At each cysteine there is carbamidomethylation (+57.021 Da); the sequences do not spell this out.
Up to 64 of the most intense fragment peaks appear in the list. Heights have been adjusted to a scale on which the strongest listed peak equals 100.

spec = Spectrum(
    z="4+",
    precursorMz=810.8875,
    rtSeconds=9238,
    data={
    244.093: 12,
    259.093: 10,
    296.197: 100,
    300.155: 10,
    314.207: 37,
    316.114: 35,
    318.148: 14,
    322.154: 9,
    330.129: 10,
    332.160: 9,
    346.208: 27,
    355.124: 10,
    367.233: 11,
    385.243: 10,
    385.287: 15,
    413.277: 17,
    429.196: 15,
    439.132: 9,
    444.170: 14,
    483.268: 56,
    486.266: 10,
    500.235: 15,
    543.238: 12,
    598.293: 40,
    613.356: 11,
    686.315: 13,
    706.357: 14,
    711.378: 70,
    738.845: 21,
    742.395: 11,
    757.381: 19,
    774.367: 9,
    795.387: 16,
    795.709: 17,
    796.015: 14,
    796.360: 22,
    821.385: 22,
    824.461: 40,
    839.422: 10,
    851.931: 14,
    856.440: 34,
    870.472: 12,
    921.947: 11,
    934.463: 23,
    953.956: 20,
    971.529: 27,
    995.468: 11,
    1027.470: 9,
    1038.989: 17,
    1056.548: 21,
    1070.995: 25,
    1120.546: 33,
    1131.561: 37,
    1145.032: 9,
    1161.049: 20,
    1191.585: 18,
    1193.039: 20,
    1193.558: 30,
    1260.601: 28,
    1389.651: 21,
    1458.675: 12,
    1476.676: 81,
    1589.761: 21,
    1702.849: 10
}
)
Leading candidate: VTLVAEENPFSM(+15.99)GM(+15.99)LLSEECFILDHGAAK, probability 99%
Monoisotopic mass: 3239.5189 Da; Matched intensity: 74%; Bonds covered: 20 of 28; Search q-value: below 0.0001; Source protein: Scinderin (Scin, Q60604); Position in protein: 263-291; Measured neutral mass: 3239.521 Da
Explained peaks: 244.09 = int. EN | 259.09 = int. EE | 296.20 = b3-H2O | 300.16 = int. VAE | 314.21 = b3 | 318.15 = int. GM(+15.99)L | 330.13 = int. AEE | 332.16 = int. PFS | 346.21 = y4 | 385.24 = int. TLVA | 413.28 = b4 | 429.20 = int. VAEE | 439.13 = int. SM(+15.99)GM(+15.99) | 444.17 = int. AEEN | 483.27 = y5 | 486.27 = y9^2 | 598.29 = y6 | 613.36 = b6 | 686.32 = y12-H2O^2 | 711.38 = y7 | 738.85 = y13^2 | 742.40 = b7 | 795.39 = y14^2 | 795.71 = y21^3 | 824.46 = y8 | 839.42 = b8-NH3 | 851.93 = y15^2 | 856.44 = b8 | 953.96 = y17^2 | 971.53 = y9 | 995.47 = y18-CH4SO^2 | 1027.47 = y18^2 | 1038.99 = y19-CH4SO^2 | 1071.00 = y19^2 | 1131.56 = y10 | 1161.05 = y21-CH4SO^2 | 1193.04 = y21^2 | 1260.60 = y11 | 1389.65 = y12 | 1458.68 = y13-H2O | 1476.68 = y13 | 1589.76 = y14 | 1702.85 = y15

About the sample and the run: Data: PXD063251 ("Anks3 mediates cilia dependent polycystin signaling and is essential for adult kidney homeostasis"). The sample analysed here came from Mus musculus. Sample conditions: strain: Pkd1 flox/flox; Pax8rtTA; TetOCre; material: primary kidney cell culture; extract: anti-Anks3 immunoprecipitate, 75 kDa gel band. Digest: trypsin. Mass spectrometer used: Q Exactive Plus.